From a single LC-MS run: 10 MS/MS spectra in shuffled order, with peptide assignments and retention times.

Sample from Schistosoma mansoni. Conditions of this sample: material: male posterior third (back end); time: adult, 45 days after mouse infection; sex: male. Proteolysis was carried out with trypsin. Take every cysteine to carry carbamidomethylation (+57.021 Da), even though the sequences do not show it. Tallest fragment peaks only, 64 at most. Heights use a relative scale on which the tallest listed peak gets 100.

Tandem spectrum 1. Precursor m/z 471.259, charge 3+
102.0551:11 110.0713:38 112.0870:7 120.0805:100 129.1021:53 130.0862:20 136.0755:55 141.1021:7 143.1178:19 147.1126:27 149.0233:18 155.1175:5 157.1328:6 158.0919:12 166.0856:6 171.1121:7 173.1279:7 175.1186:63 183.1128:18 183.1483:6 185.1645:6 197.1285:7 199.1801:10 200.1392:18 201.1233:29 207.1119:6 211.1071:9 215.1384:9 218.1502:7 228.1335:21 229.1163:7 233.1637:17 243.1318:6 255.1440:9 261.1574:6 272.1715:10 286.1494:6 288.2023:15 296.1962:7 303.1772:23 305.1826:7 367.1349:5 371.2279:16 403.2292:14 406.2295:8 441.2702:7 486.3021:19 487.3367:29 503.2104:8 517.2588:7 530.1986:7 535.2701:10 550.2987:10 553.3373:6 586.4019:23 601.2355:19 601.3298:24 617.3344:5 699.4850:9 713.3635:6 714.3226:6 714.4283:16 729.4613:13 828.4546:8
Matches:
  KLEVM(ox)FIETSAK (0.90)
Identified fragments:
m/z 120.08: Imm-F
m/z 129.10: y1-H2O
m/z 201.12: y2-NH3
m/z 147.11: y1
m/z 130.09: y1-NH3
m/z 200.14: y2-H2O
m/z 371.23: b3
m/z 102.06: Imm-E
m/z 535.27: y5
m/z 406.23: y4
m/z 218.15: y2
m/z 305.18: y3
m/z 517.26: y5-H2O
m/z 553.34: b5-CH4SO
m/z 617.33: b5
RT: 72.5 min

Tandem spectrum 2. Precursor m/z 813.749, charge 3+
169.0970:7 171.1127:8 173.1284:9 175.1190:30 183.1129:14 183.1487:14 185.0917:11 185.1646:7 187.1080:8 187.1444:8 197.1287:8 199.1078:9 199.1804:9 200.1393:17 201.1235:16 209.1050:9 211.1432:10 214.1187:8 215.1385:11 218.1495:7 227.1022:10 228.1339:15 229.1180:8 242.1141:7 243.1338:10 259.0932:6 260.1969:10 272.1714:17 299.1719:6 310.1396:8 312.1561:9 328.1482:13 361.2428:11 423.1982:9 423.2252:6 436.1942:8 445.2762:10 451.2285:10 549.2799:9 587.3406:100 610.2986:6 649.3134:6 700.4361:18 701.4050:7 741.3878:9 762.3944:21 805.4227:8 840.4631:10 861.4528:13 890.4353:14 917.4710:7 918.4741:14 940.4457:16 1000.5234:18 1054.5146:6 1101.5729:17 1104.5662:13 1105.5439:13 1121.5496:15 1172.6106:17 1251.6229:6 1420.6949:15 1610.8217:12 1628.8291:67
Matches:
  VNPSHNIVGWYATGNEIPETLK (0.99)
Identified fragments:
m/z 587.34: y5
m/z 762.39: b7
m/z 1000.52: y9
m/z 700.44: y6
m/z 1172.61: y11
m/z 1101.57: y10
m/z 918.47: b9
m/z 1104.57: b10
m/z 861.45: b8
m/z 328.15: internal PET
m/z 361.24: y3
m/z 260.20: y2
m/z 451.23: b9-NH3^2
m/z 549.28: internal PSHNI
m/z 310.14: internal PET-H2O
m/z 214.12: b2
m/z 436.19: internal NPSH
m/z 649.31: b6
RT: 126.7 min

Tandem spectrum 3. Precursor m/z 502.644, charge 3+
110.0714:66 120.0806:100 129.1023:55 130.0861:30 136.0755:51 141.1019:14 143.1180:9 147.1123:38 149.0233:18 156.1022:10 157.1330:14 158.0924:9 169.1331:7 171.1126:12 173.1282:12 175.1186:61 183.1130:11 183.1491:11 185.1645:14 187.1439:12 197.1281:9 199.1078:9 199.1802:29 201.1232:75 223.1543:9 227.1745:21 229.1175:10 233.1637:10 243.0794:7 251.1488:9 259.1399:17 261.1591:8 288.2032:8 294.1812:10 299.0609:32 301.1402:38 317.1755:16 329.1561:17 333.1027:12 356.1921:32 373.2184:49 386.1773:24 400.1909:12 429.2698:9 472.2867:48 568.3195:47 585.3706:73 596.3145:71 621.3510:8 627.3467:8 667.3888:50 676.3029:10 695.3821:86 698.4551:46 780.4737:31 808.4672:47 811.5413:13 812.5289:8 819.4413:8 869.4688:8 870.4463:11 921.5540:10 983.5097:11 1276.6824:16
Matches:
  RGDGPIVLILVPTR (0.99)
Identified fragments:
m/z 695.38: b7
m/z 585.37: y5
m/z 596.31: b6
m/z 175.12: y1
m/z 667.39: a7
m/z 373.22: y3
m/z 472.29: y4
m/z 808.47: b8
m/z 568.32: a6
m/z 698.46: y6
m/z 356.19: y3-NH3
m/z 780.47: a8
m/z 386.18: b4
m/z 329.16: b3
m/z 259.14: y2-NH3
m/z 811.54: y7
m/z 921.55: b9
m/z 158.09: y1-NH3
RT: 123.8 min

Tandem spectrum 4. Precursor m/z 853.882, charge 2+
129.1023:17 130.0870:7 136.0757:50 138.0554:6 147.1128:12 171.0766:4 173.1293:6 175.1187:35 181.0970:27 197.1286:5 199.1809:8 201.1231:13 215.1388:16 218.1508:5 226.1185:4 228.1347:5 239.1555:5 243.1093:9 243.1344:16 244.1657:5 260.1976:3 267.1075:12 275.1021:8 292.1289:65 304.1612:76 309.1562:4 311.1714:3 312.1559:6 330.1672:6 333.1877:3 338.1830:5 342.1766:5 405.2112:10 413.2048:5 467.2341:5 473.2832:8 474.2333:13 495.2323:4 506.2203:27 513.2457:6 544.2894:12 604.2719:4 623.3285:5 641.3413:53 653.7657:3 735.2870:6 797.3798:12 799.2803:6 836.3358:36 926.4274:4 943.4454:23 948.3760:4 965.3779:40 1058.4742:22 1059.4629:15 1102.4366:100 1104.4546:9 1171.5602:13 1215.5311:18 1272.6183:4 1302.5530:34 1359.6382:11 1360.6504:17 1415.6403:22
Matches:
  YQLSIHETNDSDER (0.99)
Identified fragments:
m/z 1102.44: y9
m/z 304.16: y2
m/z 292.13: b2
m/z 136.08: Imm-Y
m/z 965.38: y8
m/z 836.34: y7
m/z 175.12: y1
m/z 1302.55: y11
m/z 506.22: y4
m/z 1415.64: y12
m/z 1215.53: y10
m/z 201.12: internal LS
m/z 474.23: b4-H2O
m/z 267.11: internal HE
m/z 405.21: b3
m/z 275.10: b2-NH3
m/z 173.13: internal LS-CO
m/z 735.29: y6
m/z 338.18: internal SIH
RT: 48.5 min

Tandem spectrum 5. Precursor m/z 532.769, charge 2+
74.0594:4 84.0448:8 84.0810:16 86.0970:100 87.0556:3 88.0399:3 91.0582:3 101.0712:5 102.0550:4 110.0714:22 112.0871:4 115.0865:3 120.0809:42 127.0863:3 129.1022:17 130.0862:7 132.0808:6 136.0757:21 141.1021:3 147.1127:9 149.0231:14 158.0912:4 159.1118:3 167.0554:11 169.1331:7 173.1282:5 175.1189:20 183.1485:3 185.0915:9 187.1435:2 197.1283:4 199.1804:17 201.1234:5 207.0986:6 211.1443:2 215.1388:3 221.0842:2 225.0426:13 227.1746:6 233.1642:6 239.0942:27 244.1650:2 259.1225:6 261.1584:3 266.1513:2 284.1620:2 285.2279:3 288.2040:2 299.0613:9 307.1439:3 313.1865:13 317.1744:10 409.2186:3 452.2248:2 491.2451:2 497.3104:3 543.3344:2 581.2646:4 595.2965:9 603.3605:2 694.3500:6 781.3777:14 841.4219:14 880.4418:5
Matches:
  SPVWWSFR (0.99)
Identified fragments:
m/z 120.08: Imm-F
m/z 175.12: y1
m/z 781.38: y5
m/z 185.09: b2
m/z 595.30: y4
m/z 880.44: y6
m/z 158.09: y1-NH3
m/z 112.09: Imm-R-NH3
m/z 409.22: y3
m/z 284.16: b3
m/z 452.22: b4-H2O
m/z 266.15: b3-H2O
RT: 127.2 min

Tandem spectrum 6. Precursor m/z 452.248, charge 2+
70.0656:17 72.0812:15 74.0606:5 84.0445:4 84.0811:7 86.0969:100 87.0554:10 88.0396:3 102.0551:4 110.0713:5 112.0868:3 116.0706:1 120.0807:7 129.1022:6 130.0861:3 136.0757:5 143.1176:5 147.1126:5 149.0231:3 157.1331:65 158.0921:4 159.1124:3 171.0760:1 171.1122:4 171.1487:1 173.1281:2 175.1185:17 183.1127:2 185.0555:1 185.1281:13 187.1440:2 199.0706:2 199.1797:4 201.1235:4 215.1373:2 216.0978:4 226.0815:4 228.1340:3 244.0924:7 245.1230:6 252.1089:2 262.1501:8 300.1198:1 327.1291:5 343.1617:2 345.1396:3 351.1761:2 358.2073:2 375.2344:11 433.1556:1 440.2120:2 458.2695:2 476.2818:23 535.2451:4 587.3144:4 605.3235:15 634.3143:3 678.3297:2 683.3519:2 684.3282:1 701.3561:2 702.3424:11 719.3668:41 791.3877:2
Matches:
  ALNETLSR (0.99)
Identified fragments:
m/z 86.10: Imm-L/I
m/z 157.13: a2
m/z 719.37: y6
m/z 476.28: y4
m/z 175.12: y1
m/z 605.32: y5
m/z 185.13: b2
m/z 702.34: y6-NH3
m/z 375.23: y3
m/z 87.06: Imm-N
m/z 262.15: y2
m/z 244.09: internal NE
m/z 245.12: y2-NH3
m/z 74.06: Imm-T
m/z 327.13: internal NET-H2O
m/z 84.04: Imm-E-H2O
m/z 201.12: internal LS
m/z 587.31: y5-H2O
m/z 102.06: Imm-E
m/z 158.09: y1-NH3
m/z 226.08: internal NE-H2O
m/z 216.10: internal NE-CO
m/z 345.14: internal NET
m/z 112.09: Imm-R-NH3
m/z 228.13: internal LN
m/z 701.36: y6-H2O
m/z 187.14: internal TL-CO
m/z 173.13: internal LS-CO
m/z 183.11: internal LS-H2O
m/z 458.27: y4-H2O
m/z 358.21: y3-NH3
m/z 215.14: internal TL
RT: 26.0 min

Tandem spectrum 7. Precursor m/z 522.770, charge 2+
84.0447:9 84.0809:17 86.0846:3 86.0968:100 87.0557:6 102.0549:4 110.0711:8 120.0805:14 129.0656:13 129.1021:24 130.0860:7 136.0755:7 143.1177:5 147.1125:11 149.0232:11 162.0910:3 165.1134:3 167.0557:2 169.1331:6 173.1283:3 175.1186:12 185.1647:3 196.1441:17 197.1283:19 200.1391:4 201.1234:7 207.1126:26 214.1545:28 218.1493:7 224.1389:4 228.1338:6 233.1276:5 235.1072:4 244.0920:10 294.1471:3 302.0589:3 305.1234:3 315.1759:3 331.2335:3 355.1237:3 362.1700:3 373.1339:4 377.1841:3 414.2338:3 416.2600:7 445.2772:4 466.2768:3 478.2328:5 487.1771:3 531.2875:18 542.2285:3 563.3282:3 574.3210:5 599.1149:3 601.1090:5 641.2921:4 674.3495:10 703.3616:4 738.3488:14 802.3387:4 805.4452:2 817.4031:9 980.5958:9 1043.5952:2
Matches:
  GGINEENLAK (0.99)
Identified fragments:
m/z 86.10: Imm-L/I
m/z 129.10: y1-H2O
m/z 84.08: Imm-K-NH3
m/z 147.11: y1
m/z 84.04: Imm-E-H2O
m/z 817.40: y7
m/z 130.09: y1-NH3
m/z 201.12: y2-NH3
m/z 218.15: y2
m/z 87.06: a2
m/z 228.13: b3
m/z 574.32: y5
m/z 102.05: Imm-E
m/z 703.36: y6
m/z 373.13: internal NEE
m/z 200.14: a3
m/z 445.28: y4
m/z 331.23: y3
m/z 487.18: internal NEEN
m/z 355.12: internal NEE-H2O
RT: 27.8 min

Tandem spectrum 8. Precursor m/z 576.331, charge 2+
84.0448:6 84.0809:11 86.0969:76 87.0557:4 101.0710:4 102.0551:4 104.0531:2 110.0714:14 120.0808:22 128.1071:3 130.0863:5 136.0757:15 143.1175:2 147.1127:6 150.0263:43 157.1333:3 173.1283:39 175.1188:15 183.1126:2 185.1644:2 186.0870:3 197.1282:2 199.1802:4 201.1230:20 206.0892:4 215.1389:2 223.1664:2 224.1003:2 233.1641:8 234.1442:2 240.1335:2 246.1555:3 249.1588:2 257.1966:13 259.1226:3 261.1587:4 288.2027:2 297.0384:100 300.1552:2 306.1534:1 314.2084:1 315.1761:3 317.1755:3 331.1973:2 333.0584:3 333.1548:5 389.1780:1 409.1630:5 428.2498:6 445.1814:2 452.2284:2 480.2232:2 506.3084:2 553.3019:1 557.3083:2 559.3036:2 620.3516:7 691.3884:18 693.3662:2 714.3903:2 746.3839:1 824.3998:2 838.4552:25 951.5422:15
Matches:
  SIIFANFIAR (0.99)
Identified fragments:
m/z 86.10: Imm-L/I
m/z 173.13: a2
m/z 838.46: y7
m/z 120.08: Imm-F
m/z 201.12: b2
m/z 691.39: y6
m/z 951.54: y8
m/z 175.12: y1
m/z 233.16: internal IF-CO
m/z 620.35: y5
m/z 333.15: internal FAN
m/z 261.16: internal IF
m/z 87.06: Imm-N
m/z 246.16: y2
m/z 186.09: internal AN
m/z 506.31: y4
m/z 183.11: b2-H2O
m/z 480.22: internal FANF
m/z 314.21: b3
RT: 138.0 min

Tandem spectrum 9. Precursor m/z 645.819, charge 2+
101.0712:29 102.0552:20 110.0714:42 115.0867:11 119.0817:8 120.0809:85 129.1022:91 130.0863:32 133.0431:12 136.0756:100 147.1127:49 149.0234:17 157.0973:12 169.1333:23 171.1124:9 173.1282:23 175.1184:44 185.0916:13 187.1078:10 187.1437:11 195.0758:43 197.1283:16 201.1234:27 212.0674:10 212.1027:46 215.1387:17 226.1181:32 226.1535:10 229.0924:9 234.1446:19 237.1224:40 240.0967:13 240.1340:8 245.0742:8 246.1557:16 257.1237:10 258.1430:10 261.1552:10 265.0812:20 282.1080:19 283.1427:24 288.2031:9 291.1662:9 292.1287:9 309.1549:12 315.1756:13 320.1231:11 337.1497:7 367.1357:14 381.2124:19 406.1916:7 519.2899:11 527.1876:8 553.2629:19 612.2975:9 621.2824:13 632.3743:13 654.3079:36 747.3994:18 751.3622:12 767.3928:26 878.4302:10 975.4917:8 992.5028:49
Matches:
  NPSPQLTGDFSK (0.99)
Identified fragments:
m/z 129.10: y1-H2O
m/z 120.08: Imm-F
m/z 992.50: y9
m/z 147.11: y1
m/z 212.10: b2
m/z 195.08: b2-NH3
m/z 654.31: y6
m/z 130.09: y1-NH3
m/z 101.07: Imm-Q
m/z 767.39: y7
m/z 282.11: b3-NH3
m/z 234.14: y2
m/z 381.21: y3
m/z 553.26: y5
m/z 320.12: internal GDF
m/z 878.43: y8-NH3
m/z 612.30: internal PQLTGD
RT: 56.7 min

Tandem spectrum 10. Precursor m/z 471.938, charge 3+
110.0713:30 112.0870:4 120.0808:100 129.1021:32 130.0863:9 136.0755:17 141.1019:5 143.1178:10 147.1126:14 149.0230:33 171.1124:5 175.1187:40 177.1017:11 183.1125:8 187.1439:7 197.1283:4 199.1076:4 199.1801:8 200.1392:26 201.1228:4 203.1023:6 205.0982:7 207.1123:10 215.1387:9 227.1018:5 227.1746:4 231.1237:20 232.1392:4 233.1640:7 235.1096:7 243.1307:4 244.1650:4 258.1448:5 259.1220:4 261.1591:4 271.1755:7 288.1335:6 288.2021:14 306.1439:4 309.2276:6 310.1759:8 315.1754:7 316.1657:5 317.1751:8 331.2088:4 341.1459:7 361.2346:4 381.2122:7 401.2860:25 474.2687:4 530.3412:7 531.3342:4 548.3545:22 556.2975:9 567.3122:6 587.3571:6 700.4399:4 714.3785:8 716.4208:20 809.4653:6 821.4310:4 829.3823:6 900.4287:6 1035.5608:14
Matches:
  IKHPENFFLLR (0.99)
Identified fragments:
m/z 120.08: Imm-F
m/z 175.12: y1
m/z 110.07: Imm-H
m/z 401.29: y3
m/z 548.35: y4
m/z 1035.56: y8
m/z 288.20: y2
m/z 271.18: y2-NH3
m/z 341.15: internal PEN
m/z 530.34: y4-H2O
m/z 809.47: y6
m/z 361.23: b3-H2O
m/z 112.09: Imm-R-NH3
RT: 83.5 min